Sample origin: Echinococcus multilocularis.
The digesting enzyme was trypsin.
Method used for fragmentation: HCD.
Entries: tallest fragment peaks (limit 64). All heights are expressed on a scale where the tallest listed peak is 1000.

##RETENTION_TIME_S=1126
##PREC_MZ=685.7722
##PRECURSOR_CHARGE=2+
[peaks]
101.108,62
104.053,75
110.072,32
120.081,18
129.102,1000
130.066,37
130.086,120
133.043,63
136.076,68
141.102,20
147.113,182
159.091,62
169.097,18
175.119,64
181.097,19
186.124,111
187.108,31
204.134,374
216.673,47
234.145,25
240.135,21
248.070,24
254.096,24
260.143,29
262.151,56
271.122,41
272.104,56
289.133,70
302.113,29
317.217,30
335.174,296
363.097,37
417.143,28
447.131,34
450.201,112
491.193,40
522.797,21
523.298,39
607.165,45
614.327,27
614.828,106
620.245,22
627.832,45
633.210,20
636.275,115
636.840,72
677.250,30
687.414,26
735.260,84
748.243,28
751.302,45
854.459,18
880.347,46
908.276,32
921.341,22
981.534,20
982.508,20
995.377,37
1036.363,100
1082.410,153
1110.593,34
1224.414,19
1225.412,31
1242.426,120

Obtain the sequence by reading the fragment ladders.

The precursor sits at m/z 685.7722 with charge 2+, so the neutral mass is 1369.530 Da.

Starting from water plus a proton (19.018), the y series reads from the C-terminus:
y1 147.113: +128.095 = K
y2 204.134: +57.021 = G
y3 335.174: +131.040 = M
y4 450.201: +115.027 = D
y5 636.275: +186.074 = W
y6 751.302: +115.027 = D
y7 880.347: +129.045 = E
y8 995.377: +115.030 = D
y9 1082.410: +87.033 = S
y10 1242.426: +160.016 = C(+57.02)
From the final y ion to the full peptide (MH+): 128.11 = K

b-ion ladder, read starting at the N-terminus, from a single proton (1.007):
b2 289.133: +288.126 = a gap (could be C(+57.02) + K, in either order)
b4 491.193: +202.060 = a gap (could be A + M, or D + S, in either order)
b6 735.260: +244.067 = a gap (could be D + E, in either order)
b7 921.341: +186.081 = W
b8 1036.363: +115.022 = D
Last b -> MH+ - H2O (whole peptide): 316.16 = a stretch of undetermined residues

matched_peptide = KC(+57.02)SDEDWDMGK; calculated_mass = 1369.528 Da.

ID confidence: almost certain
Annotated peaks: [(101.108, "a1"), (104.053, "imm. M"), (129.102, "y1-18"), (130.086, "y1-17"), (133.043, "imm. C(cam)"), (147.113, "y1"), (159.091, "imm. W"), (186.124, "y2-18"), (187.108, "y2-17"), (204.134, "y2"), (248.070, "int(C(+57.02)S)"), (271.122, "b2-18"), (272.104, "b2-17"), (289.133, "b2"), (302.113, "int(DW)"), (335.174, "y3"), (363.097, "int(C(+57.02)SD)"), (417.143, "int(DWD)"), (450.201, "y4"), (491.193, "b4"), (636.275, "y5"), (677.250, "parent-17(2+)"), (735.260, "b6"), (751.302, "y6"), (880.347, "y7"), (921.341, "b7"), (995.377, "y8"), (1036.363, "b8"), (1082.410, "y9"), (1225.412, "y10-17"), (1242.426, "y10")]